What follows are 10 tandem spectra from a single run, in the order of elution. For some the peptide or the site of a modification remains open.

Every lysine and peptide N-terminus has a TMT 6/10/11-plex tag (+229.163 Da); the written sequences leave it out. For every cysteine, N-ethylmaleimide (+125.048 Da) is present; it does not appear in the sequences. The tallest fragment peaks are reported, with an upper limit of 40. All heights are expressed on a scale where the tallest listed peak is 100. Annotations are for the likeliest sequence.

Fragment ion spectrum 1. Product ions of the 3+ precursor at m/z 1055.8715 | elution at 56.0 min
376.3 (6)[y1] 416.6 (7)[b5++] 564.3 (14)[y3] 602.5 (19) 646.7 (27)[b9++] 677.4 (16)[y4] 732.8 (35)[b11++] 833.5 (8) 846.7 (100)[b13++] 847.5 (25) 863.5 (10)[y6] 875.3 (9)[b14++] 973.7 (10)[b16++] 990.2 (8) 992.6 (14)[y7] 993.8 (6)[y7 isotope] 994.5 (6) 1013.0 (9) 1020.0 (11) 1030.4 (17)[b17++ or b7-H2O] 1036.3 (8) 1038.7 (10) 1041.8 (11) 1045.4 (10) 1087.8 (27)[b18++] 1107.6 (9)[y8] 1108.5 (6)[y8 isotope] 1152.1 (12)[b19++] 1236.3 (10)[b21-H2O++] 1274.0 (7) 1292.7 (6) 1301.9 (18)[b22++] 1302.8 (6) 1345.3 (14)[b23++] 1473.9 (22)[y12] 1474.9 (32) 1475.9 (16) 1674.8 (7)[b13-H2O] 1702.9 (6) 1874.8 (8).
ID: TRTEDSEQ[+0.9840]DGDLDGPVIDESVLSTK
Certainty: strong, 90%
Other possibilities: nothing close
Source protein: Terminal uridylyltransferase 7 (Tut7, Q5BLK4)
Residues: 188-212
Protein's organism: Mus musculus
Stretches of unproven order: T1-D5, S6-D9, G10-D11, L12-D13, P15-V16, S20-V21

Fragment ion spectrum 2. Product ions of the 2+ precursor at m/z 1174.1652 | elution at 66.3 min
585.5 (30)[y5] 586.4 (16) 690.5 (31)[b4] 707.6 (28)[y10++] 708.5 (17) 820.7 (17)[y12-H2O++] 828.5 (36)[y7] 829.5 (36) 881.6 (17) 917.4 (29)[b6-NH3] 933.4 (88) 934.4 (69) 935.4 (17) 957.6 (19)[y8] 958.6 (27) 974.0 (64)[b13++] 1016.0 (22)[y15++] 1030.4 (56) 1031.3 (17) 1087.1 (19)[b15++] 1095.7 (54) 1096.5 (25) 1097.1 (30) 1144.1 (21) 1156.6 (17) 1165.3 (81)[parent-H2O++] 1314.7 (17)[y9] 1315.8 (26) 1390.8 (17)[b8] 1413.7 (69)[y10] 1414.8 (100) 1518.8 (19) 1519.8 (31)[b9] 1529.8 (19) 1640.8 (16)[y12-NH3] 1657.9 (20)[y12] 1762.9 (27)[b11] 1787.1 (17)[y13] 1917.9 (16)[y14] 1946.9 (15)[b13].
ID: SLMEQ[+0.9840]DVKENEALLLR
Certainty: weak, 60%
Other possibilities: SLMEQDVKEN[+0.9840]EALLLR, very weak, 30%
Source protein: Fermitin family homolog 2 (Fermt2, Q8CIB5)
Residues: 258-273
Protein's organism: Mus musculus

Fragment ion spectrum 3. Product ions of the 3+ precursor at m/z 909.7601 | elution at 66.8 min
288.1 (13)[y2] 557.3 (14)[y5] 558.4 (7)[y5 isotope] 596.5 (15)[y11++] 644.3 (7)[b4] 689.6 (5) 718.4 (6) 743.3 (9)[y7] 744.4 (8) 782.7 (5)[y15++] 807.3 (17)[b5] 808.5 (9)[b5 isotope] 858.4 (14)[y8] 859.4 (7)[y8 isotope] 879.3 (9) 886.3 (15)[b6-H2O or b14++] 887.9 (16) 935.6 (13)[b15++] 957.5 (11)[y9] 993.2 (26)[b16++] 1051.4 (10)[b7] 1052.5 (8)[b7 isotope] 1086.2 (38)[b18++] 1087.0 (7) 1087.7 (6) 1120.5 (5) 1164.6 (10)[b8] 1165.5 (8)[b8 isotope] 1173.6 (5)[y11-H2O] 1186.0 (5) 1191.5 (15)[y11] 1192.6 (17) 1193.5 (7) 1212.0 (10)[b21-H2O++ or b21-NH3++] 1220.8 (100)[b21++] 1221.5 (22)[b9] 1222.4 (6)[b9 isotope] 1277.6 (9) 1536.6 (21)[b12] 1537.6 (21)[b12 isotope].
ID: D[-18.0106]GMEYPFIGEGEPHVDGEPGDLR
Certainty: weak, 55%
Other possibilities: DGME[-18.0106]YPFIGEGEPHVDGEPGDLR, very weak, 30%
Too few site-determining ions to place the modification firmly.
Source protein: DnaJ homolog subfamily B member 11 (Dnajb11, Q99KV1)
Residues: 218-240
Protein's organism: Mus musculus

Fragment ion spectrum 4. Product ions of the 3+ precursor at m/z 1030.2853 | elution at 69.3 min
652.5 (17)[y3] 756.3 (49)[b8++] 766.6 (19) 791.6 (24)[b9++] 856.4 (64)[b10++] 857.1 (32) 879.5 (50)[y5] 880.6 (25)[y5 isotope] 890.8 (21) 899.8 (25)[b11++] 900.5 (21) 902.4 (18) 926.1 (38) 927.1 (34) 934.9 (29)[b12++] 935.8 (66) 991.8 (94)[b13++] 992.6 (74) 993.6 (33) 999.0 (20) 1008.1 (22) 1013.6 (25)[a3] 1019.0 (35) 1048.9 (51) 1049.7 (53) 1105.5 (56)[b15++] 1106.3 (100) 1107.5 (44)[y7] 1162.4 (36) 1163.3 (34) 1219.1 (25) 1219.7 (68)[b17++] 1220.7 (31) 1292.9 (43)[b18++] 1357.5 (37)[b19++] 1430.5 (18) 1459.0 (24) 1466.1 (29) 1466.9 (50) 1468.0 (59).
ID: KKPAPATEAESALN[+0.9840]LNLFEK
Certainty: weak, 45%
Other possibilities: KKPAPATEAESALNLNLFEK isolated at M+1, very weak, 35%; KKPAPATEAESALNLN[+0.9840]LFEK, very weak, 10%
A deamidated peptide is hard to tell from a heavier isotope of the unmodified one.
Source protein: ATP-dependent RNA helicase DHX29 (Dhx29, Q6PGC1)
Residues: 325-344
Protein's organism: Mus musculus

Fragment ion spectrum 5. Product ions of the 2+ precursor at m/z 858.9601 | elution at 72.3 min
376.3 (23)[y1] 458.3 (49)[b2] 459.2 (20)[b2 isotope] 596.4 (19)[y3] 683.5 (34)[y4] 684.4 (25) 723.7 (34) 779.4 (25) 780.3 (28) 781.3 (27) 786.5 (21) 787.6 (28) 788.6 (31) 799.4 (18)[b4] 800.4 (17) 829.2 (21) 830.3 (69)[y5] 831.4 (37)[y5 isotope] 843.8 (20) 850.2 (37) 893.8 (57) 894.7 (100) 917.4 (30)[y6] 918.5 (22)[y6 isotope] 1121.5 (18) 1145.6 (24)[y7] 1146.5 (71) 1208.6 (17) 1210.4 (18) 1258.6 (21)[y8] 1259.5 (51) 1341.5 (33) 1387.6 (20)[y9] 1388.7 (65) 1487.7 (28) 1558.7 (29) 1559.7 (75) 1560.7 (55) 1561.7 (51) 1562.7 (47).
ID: VELCSFSGYK isolated at M+1
Certainty: very strong, 99%
Other possibilities: nothing close
Source protein: Large ribosomal subunit protein eL24 (Rpl24, Q8BP67)
Residues: 3-12
Protein's organism: Mus musculus
Stretches of unproven order: G8-Y9

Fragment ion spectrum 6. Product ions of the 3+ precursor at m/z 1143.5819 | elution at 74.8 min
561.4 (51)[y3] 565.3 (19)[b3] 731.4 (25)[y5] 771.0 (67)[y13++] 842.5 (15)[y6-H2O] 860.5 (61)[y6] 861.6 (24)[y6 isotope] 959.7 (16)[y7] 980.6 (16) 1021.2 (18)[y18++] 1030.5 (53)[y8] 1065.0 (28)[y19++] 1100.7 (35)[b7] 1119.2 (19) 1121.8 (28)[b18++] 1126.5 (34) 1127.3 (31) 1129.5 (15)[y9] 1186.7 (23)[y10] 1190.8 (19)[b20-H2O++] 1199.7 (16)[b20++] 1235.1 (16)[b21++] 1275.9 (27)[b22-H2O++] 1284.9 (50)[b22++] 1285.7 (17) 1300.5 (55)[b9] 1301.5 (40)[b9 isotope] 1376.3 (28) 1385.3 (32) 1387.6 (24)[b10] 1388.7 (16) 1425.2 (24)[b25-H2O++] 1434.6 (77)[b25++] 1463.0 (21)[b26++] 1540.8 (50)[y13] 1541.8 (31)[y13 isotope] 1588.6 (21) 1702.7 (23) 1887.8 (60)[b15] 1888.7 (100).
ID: TAYSCYGTVSSLNGEPEQGVAVEAVGQK isolated at M+1
Certainty: weak, 55%
Other possibilities: TAYSCYGTVSSLN[+0.9840]GEPEQGVAVEAVGQK, very weak, 35%
A deamidated peptide is hard to tell from a heavier isotope of the unmodified one.
Source protein: BOS complex subunit NOMO1 (Nomo1, Q6GQT9)
Residues: 951-978
Protein's organism: Mus musculus

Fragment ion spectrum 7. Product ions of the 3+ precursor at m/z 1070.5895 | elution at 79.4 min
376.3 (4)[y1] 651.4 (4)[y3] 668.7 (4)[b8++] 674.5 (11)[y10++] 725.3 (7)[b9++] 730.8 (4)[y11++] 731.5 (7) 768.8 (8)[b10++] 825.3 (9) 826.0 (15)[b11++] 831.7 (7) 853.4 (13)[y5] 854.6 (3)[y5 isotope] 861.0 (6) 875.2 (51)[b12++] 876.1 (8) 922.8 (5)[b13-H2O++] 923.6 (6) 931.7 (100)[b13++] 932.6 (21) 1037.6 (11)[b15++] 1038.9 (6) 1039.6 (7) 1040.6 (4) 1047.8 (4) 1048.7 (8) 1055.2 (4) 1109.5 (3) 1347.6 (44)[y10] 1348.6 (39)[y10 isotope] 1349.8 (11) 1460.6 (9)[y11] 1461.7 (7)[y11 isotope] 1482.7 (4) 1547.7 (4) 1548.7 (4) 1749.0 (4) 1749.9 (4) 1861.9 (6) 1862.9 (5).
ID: KQTAGN[+0.9840]YNLSNVLPNAPDMAQFK
Certainty: very weak, 30%
Other possibilities: KQTAGNYN[+0.9840]LSNVLPNAPDMAQFK, very weak, 25%; KQTAGNYNLSNVLPNAPDMAQFK isolated at M+1, very weak, 20%; KQ[+0.9840]TAGNYNLSNVLPNAPDMAQFK, very weak, 5%; other, very weak, 20%
A deamidated peptide is hard to tell from a heavier isotope of the unmodified one.
Source protein: ADP-ribosylation factor GTPase-activating protein 3 (Arfgap3, Q9D8S3)
Residues: 474-496
Protein's organism: Mus musculus

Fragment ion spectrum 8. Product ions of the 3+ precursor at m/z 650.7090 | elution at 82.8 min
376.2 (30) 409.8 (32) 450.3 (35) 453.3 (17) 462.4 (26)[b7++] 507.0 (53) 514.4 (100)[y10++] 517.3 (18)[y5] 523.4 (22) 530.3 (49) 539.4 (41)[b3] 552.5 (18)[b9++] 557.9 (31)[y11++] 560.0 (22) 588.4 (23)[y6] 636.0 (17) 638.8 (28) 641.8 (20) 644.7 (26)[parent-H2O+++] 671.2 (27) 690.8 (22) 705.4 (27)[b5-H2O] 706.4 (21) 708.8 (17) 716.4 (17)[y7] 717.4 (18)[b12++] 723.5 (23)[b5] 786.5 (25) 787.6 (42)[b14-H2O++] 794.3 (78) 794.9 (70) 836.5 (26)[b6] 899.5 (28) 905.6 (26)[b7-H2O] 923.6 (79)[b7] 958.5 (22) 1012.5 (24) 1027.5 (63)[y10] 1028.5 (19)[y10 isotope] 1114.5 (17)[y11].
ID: VPLPSLSPT[-18.0106]MQAGTIAR
Certainty: moderate, 80%
Other possibilities: VPLPSLS[-18.0106]PTMQAGTIAR, very weak, 5%; other, very weak, 15%
Too few site-determining ions to place the modification firmly.
Source protein: Dihydrolipoyllysine-residue acetyltransferase component of pyruvate dehydrogenase complex, mitochondrial (Dlat, Q8BMF4)
Residues: 93-109
Protein's organism: Mus musculus

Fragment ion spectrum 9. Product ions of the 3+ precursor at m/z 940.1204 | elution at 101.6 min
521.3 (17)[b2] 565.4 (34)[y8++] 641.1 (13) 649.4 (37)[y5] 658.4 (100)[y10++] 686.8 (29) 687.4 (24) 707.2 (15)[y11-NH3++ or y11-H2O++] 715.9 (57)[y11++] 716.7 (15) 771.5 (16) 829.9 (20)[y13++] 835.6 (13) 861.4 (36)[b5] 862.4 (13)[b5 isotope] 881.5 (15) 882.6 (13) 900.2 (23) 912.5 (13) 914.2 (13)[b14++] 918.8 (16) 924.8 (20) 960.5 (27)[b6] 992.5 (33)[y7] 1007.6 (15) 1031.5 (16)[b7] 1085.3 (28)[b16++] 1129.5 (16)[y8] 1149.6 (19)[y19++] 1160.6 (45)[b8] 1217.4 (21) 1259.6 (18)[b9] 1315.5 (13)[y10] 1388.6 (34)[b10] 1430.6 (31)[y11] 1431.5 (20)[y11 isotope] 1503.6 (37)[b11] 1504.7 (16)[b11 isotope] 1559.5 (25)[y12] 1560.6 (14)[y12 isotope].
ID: QYPWGVAEVEN[+0.9840]GEHCDFTILR
Certainty: very strong, 98%
Other possibilities: nothing close
Source protein: Septin-7 (Septin7, O55131)
Residues: 265-285
Protein's organism: Mus musculus
Stretches of unproven order: Q1-Y2, P3-G5, G12-E13, C15-D16, F17-R21

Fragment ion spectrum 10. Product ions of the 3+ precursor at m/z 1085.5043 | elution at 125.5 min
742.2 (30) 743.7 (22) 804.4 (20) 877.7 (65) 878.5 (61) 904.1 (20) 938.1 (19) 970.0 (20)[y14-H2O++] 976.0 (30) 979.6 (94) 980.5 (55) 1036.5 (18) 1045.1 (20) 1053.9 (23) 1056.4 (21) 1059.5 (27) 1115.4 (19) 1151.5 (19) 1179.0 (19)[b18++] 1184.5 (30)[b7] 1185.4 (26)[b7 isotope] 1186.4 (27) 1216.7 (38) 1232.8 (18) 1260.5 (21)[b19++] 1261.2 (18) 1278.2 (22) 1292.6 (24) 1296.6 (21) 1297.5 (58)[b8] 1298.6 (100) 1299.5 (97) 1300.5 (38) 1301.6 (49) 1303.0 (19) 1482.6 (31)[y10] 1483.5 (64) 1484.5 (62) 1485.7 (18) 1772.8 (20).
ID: GETYCLYLPETFPEDGGEYMCK isolated at M+1
Certainty: weak, 45%
Other possibilities: other, weak, 55%

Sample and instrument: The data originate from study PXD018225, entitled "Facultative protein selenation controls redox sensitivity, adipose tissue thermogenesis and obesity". Organism of origin: Mus musculus. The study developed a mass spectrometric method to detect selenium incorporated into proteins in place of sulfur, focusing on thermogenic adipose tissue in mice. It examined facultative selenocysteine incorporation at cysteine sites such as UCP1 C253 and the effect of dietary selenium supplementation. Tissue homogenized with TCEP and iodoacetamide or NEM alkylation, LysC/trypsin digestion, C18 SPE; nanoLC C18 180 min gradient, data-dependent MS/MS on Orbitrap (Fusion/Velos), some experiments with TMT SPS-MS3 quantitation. Cleaved with trypsin. MS instrument: LTQ Orbitrap Velos | fragmentation: CID. Low-resolution MS/MS; allow 0.5 m/z on fragment masses.